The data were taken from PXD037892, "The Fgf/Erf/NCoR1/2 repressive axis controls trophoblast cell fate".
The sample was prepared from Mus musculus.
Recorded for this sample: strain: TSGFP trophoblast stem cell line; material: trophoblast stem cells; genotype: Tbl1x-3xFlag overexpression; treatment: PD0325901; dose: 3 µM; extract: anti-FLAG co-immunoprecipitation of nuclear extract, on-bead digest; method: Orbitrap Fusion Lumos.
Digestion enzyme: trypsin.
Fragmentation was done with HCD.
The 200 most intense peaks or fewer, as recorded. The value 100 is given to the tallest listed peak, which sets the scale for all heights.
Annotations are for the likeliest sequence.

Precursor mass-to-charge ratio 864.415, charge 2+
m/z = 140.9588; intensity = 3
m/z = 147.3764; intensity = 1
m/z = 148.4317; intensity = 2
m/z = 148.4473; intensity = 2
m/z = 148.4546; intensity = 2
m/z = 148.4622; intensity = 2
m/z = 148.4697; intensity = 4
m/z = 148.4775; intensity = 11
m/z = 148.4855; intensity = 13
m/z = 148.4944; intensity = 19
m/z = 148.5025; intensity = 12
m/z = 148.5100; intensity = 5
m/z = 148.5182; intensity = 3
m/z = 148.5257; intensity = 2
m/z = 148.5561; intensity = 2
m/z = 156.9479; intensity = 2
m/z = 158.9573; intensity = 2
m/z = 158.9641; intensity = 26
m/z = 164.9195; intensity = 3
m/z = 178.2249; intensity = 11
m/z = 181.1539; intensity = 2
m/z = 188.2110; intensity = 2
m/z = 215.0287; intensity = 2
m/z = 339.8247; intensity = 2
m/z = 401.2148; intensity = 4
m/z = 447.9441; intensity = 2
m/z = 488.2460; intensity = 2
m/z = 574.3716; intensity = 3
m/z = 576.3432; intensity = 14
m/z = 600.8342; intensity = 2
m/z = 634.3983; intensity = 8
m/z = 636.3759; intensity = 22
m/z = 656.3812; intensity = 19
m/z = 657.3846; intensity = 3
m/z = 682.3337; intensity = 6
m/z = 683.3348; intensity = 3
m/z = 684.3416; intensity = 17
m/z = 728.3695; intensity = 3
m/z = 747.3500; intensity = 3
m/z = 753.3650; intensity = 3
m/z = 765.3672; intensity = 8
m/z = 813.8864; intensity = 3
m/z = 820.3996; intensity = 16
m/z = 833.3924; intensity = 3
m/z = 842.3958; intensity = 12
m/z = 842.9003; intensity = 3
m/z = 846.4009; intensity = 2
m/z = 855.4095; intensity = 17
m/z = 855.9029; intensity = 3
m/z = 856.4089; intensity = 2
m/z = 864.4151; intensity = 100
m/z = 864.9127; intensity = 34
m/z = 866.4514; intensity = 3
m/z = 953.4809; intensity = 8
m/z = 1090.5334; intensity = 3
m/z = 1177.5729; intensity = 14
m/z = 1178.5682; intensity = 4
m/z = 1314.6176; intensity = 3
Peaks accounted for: y3 (401.21), y4 (488.25), y6 (753.37), y7 (866.45), y8 (953.48), y9 (1090.53), y10 (1177.57), y11 (1314.62), y13++ (765.37), y14++ (813.89), precursor-H2O++ (855.41), precursor++ (864.42), precursor++ isotope (864.91), y10 isotope (1178.57)
Putative IDs:
1) TPSQHSHSIQHSPER - 99%
Modifications: none | Molecular formula: C71H110N26O25 | Explained intensity: 42% | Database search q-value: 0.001 | From protein: Bcl-2-associated transcription factor 1 (Bclaf1, Q8K019) | Precursor neutral mass: 1726.815 Da